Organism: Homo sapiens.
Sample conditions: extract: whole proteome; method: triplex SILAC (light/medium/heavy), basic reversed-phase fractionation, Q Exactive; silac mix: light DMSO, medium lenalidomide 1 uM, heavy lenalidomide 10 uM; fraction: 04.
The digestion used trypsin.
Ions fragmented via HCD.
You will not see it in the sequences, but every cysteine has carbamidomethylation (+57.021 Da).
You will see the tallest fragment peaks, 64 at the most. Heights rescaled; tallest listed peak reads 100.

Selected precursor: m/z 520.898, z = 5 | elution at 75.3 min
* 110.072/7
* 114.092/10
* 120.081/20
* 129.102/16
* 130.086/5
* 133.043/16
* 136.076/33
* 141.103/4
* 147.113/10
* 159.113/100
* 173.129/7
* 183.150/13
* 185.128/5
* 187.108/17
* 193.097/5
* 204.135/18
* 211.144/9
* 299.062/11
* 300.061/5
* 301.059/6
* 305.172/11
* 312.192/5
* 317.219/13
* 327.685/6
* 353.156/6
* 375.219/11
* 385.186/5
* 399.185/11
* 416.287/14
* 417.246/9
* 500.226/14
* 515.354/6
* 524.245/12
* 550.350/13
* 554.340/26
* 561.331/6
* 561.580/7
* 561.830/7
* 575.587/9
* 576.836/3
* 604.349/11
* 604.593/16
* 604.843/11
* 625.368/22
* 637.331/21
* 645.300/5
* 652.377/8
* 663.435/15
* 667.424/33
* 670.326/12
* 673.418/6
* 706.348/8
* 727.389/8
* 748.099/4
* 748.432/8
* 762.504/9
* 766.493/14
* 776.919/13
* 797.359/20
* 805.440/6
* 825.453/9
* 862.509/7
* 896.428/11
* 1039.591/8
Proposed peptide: SVDGPIRLPIVDKYKDMGTVVLGK
Posterior probability: 90%
Alternatives: none found
Molecular formula: C117H198N30O34S
Cleavages seen: 11 of 23
Protein match: Eukaryotic peptide chain release factor GTP-binding subunit ERF3A (GSPT1, P15170)
Location: 297-320
Precursor neutral mass: 2599.454 Da
Order not shown by the fragments: S1-V2, D3-G4, P5-I10, D12-K15, D16-M17, G18-T19
Peak assignments: {"129.102": "y1-H2O", "130.086": "y1-NH3", "136.076": "imm(Y)", "147.113": "y1", "159.113": "y3++", "187.108": "b2", "204.135": "y2", "317.219": "y3", "416.287": "y4", "515.354": "y5", "561.331": "b15+++", "673.418": "y7", "727.389": "y13++", "748.099": "y20+++", "748.432": "y20+++ isotope", "776.919": "y14++"}